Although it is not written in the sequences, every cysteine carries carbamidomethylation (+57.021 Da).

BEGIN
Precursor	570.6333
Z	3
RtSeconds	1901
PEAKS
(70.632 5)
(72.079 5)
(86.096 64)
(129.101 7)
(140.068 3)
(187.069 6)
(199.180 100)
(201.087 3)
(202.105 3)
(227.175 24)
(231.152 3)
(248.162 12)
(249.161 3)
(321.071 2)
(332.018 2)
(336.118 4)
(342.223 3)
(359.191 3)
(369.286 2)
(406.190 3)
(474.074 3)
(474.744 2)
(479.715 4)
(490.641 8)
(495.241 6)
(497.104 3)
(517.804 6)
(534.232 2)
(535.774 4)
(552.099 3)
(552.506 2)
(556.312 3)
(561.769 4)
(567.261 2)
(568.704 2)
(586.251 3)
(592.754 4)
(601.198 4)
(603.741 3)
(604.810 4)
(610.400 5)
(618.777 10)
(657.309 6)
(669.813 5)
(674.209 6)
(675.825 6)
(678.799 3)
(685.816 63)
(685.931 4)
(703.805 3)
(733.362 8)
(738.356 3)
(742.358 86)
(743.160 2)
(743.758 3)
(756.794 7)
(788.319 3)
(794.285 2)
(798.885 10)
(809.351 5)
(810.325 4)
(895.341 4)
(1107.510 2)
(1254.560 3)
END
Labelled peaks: 72.08: imm V | 86.10: imm L/I | 129.10: y(1)-H2O | 199.18: a(2) | 227.18: b(2) | 248.16: y(2) | 359.19: y(3)-H2O | 495.24: y(14)(3+) | 535.77: y(9)(2+) | 657.31: y(12)(2+) | 685.82: y(13)(2+) | 733.36: y(14)-H2O(2+) | 742.36: y(6)
Peptide matches:
- LIIGGGEGDRHEVETK - 90%
Modified residues: none
Molecular formula: C72H120N22O26
Precursor error: +2.1 ppm
Explained intensity: 67%
Bonds covered: 6 of 15
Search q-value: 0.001
Residues the ladder does not order: G5-E7, G8-R10, H11-E14, T15-K16

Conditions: In terms of species, the sample is from Haloferax mediterranei ATCC 33500. Sample conditions: strain: R-4 (ATCC 33500); material: membrane fraction (detergent micelles); genotype: wild type; treatment: anaerobic with 50 mM nitrate (denitrifying); time: 6 days anaerobic incubation; medium: 20% salt water with 0.5% yeast extract; extract: Triton X-100 solubilised membrane proteins; method: reversed-phase peptide LC, positive ESI QTOF, Auto MS/MS. Enzymatic digestion was performed using trypsin. Fragmentation type: CID.